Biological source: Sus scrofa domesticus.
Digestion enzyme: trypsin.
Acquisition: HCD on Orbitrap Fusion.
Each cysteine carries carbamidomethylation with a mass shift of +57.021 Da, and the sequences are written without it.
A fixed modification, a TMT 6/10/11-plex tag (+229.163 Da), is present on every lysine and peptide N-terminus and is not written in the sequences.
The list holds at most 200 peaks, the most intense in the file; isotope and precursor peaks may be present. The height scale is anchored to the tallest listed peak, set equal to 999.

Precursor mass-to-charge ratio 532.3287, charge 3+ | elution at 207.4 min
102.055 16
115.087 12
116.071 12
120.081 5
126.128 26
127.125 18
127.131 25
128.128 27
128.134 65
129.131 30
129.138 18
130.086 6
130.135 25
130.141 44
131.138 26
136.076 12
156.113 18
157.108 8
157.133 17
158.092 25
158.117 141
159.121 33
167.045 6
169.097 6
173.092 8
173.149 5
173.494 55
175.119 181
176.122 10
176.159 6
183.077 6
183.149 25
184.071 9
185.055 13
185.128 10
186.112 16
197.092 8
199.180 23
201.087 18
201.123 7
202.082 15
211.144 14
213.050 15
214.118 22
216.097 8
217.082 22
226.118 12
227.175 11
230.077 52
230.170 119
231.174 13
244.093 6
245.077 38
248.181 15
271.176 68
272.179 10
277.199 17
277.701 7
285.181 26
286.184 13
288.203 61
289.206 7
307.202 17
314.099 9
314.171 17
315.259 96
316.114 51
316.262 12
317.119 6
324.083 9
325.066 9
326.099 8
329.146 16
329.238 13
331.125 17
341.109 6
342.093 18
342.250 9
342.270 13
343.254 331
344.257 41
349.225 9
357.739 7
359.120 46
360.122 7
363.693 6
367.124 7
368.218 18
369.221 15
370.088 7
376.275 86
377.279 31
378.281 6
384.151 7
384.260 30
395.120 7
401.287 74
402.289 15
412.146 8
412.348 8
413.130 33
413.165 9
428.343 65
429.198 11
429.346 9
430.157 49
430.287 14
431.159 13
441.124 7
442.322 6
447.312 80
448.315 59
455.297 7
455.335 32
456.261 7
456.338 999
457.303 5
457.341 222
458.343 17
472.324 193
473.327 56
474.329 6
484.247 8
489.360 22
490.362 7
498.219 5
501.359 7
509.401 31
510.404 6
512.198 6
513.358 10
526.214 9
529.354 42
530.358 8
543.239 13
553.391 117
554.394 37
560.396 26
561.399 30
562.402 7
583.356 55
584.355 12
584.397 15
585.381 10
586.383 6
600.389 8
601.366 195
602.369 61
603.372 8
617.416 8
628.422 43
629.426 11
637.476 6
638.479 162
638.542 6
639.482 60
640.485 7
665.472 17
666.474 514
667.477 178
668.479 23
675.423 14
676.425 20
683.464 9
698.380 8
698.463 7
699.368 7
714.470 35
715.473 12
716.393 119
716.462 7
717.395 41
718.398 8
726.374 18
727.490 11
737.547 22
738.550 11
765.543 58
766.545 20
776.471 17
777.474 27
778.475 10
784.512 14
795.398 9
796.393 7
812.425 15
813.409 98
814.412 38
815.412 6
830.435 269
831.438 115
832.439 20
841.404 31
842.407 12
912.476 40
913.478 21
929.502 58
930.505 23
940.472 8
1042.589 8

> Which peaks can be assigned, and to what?
y1 +R (175.119) | y2 +I (288.203) | y3 +L (401.287) | y4 +A (472.324) | y5 +E (601.366) | y6 +D (716.393) | y7 +N (830.435) | y8 +V (929.502) | y9 +L (1042.589) | b1 +L (343.254) | b2 +L (456.338) | b3 +P (553.391) | b4 +L (666.474) | b5 +V (765.543) | y1-H2O (157.108) | y1-NH3 (158.092) | y2-NH3 (271.176) | y3-NH3 (384.260) | y4-NH3 (455.297) | y5-H2O (583.356) | y6-H2O (698.380) | y6-NH3 (699.368) | y7-H2O (812.425) | y7-NH3 (813.409) | y8-NH3 (912.476) | a1 (315.259) | a2 (428.343) | a4 (638.479) | a5 (737.547) | int(AL-CO) (157.133) | int(EA-CO) (173.092) | int(EA-H2O) (183.077) | int(LP-CO) (183.149) | int(AL) (185.128) | int(LI-CO) (199.180) | int(EA) (201.087) | int(ND-CO) (202.082) | int(LP) (211.144) | int(VN) (214.118) | int(DE-CO) (217.082) | int(LI) (227.175) | int(ND) (230.077) | int(DE) (245.077) | int(EAL) (314.171) | int(DEA) (316.114) | int(VND) (329.146) | int(NDE-H2O) (341.109) | int(NDE) (359.120) | int(DEAL) (429.198) | int(NDEA) (430.157) | immonium E (102.055) | cleaved tag (230.170) | reporter ion (126.128) | reporter ion (127.125) | reporter ion (127.131) | reporter ion (128.128) | reporter ion (128.134) | reporter ion (129.131) | reporter ion (129.138) | reporter ion (130.135) | reporter ion (130.141) | reporter ion (131.138) | y1 isotope (176.122) | cleaved tag isotope (231.174) | y2-NH3 isotope (272.179) | y2 isotope (289.206) | a1 isotope (316.262) | int(DEA) isotope (317.119) | b1 isotope (344.257) | int(NDE) isotope (360.122) | y3 isotope (402.289) | a2 isotope (429.346) | int(NDEA) isotope (431.159) | b2 isotope (457.341) | b2 2nd isotope (458.343) | y4 isotope (473.327) | y4 2nd isotope (474.329) | b3 isotope (554.394) | y5-H2O isotope (584.355) | y5 isotope (602.369) | y5 2nd isotope (603.372) | a4 isotope (639.482) | a4 2nd isotope (640.485) | b4 isotope (667.477) | b4 2nd isotope (668.479) | y6 isotope (717.395) | y6 2nd isotope (718.398) | a5 isotope (738.550) | b5 isotope (766.545) | y7-NH3 isotope (814.412) | y7-NH3 2nd isotope (815.412) | y7 isotope (831.438) | y7 2nd isotope (832.439) | y8-NH3 isotope (913.478) | y8 isotope (930.505)

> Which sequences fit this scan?
LLPLVNDEALIR, probability 99%

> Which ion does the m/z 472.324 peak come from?
Assignment for m/z 472.324: y4, i.e. the last 4 residues (ALIR), charge 1+.